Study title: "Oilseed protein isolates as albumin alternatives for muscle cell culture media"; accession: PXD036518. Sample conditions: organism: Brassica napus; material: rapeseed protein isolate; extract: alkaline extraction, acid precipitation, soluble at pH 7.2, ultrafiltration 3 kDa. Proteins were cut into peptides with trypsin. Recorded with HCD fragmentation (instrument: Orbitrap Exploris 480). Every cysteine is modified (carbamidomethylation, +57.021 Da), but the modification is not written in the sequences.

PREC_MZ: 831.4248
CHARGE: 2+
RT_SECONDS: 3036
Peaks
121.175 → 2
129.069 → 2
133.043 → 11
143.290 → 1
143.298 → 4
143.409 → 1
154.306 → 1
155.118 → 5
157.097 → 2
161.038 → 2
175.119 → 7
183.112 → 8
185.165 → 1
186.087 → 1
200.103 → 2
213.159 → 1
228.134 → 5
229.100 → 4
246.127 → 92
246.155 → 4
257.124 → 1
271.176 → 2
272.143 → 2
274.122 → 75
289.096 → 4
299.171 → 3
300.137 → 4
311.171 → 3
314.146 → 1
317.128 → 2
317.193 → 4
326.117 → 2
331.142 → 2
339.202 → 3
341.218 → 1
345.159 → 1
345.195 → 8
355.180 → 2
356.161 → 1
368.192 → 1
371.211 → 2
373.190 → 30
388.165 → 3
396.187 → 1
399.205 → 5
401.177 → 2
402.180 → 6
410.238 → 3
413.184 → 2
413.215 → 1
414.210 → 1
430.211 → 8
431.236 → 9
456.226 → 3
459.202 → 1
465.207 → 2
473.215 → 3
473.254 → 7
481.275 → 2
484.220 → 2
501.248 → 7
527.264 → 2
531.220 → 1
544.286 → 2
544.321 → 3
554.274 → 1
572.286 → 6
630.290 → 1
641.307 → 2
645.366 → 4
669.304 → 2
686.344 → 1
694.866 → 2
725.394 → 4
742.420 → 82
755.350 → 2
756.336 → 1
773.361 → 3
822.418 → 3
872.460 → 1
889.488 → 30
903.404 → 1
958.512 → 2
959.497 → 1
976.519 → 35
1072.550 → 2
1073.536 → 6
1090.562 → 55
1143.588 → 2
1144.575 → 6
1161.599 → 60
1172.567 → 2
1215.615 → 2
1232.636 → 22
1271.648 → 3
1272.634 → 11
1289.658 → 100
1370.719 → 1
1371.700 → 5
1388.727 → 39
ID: CLVGAANSFPTLNAAR 99%
Mods: only the fixed ones
Elemental formula: C71H116N22O22S
Theoretical neutral mass: 1660.8355 Da
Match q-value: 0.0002
Neutral mass: 1660.835 Da
Order taken from the database: C1-L2
Ion assignments: 1289.658 y(13), 246.127 a(2), 742.420 y(7), 274.122 b(2), 1161.599 y(11), 1090.562 y(10), 1388.727 y(14), 976.519 y(9), 373.190 b(3), 889.488 y(8), 1232.636 y(12), 1272.634 y(13)-17, 133.043 a(1), 431.236 y(4), 345.195 a(3), 430.211 b(4), 175.119 y(1), 501.248 b(5), 473.254 a(5), 1144.575 y(11)-17, 1073.536 y(10)-17, 572.286 b(6), 1371.700 y(14)-17, 228.134 internal-LN, 317.193 y(3), 725.394 y(7)-17, 645.366 y(6), 246.155 y(2), 822.418 prec-18^2, 1271.648 y(13)-18, 773.361 b(8), 544.321 y(5), 299.171 internal-LNA, 157.097 internal-VG, 958.512 y(9)-18, 1072.550 y(10)-18, 355.180 b(3)-18, 1215.615 y(12)-17, 669.304 b(7)-17, 1143.588 y(11)-18, 755.350 b(8)-18, 200.103 internal-GAA, 694.866 y(14)^2, 414.210 y(4)-17, 1370.719 y(14)-18, 756.336 b(8)-17, 872.460 y(8)-17, 554.274 b(6)-18, 213.159 internal-LV, 959.497 y(9)-17, 903.404 b(9)-17, 186.087 internal-AN, 257.124 internal-AAN, 314.146 internal-GAAN, 185.165 internal-LV-28, 341.218 internal-LVGA